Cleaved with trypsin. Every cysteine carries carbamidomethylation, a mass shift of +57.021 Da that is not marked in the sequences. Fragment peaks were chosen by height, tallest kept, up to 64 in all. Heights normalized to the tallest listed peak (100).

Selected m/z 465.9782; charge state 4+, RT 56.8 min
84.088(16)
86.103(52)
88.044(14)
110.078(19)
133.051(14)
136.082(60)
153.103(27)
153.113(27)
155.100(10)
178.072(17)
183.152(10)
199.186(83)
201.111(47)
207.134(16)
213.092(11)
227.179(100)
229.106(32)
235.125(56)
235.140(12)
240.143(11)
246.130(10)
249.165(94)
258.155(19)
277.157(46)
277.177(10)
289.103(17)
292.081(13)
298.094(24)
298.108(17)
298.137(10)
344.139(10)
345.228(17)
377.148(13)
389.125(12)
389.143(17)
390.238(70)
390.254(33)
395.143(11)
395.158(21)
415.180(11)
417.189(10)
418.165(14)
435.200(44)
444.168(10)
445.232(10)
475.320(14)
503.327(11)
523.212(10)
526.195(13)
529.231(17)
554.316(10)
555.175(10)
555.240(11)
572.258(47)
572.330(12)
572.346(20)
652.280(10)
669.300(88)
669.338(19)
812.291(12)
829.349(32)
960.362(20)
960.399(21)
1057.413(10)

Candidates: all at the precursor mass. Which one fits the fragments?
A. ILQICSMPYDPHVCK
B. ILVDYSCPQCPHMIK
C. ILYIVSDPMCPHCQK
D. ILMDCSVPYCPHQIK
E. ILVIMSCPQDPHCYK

ILYIVSDPMCPHCQK, choice C. The number of matched b and y ions is 1 for A, 1 for B, 11 for C, 1 for D and 1 for E.

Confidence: 99%
Fragment assignments:
m/z 199.186: a2+
m/z 227.179: b2+
m/z 258.155: y2-NH3+
m/z 390.238: b3+
m/z 395.158: int CPH
m/z 415.180: y6++
m/z 417.189: y3-H2O+
m/z 418.165: y3-NH3+
m/z 435.200: y3+
m/z 503.327: b4+
m/z 523.212: int PHCQ
m/z 526.195: int MCPH
m/z 529.231: y8++
m/z 555.240: y4-NH3+
m/z 572.258: y4+
m/z 652.280: y5-NH3+
m/z 669.300: y5+
m/z 812.291: y6-NH3+
m/z 829.349: y6+
m/z 960.399: y7+
m/z 1057.413: y8+